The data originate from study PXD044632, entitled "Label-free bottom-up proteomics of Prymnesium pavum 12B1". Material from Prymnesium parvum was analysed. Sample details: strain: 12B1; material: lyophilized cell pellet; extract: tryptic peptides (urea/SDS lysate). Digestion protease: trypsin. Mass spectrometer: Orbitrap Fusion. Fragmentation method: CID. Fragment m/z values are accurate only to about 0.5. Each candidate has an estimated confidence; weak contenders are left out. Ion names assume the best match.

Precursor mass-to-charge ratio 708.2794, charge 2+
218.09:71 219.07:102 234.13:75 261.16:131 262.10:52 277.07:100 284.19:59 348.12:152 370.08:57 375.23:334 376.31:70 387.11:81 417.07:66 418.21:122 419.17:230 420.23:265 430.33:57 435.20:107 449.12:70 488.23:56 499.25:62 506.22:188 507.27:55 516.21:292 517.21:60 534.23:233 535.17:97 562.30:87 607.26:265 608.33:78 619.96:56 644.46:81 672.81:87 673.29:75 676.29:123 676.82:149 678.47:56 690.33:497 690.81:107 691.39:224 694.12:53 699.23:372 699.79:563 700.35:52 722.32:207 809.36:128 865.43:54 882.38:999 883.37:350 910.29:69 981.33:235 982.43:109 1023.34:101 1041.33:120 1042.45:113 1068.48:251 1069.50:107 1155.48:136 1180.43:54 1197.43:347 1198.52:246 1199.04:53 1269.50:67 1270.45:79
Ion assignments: 261.16: y2, 375.23: y3, 506.22: y4, 607.26: y5, 722.32: y6, 882.38: y7, 981.33: y8, 1068.48: y9, 1197.43: y10, 672.81: y11++, 219.07: b2, 348.12: b3, 435.20: b4, 534.23: b5, 694.12: b6, 809.36: b7, 910.29: b8, 1041.33: b9, 1155.48: b10, 1269.50: b11, 488.23: y4-H2O, 865.43: y7-NH3, 1180.43: y10-NH3, 417.07: b4-H2O, 516.21: b5-H2O, 676.29: b6-H2O, 1023.34: b9-H2O, 699.23: precursor-H2O++, 376.31: y3 isotope, 507.27: y4 isotope, 535.17: b5 isotope, 608.33: y5 isotope, 883.37: y7 isotope, 982.43: y8 isotope, 1069.50: y9 isotope, 1198.52: y10 isotope
Top hit: AM(ox)ESVC(cam)DTMNNK
Match probability: 99%
Alternatives: none close
Modifications: oxidation on M2 and carbamidomethylation on C6
Elemental formula: C53H90N16O23S3
Matched intensity: 64%
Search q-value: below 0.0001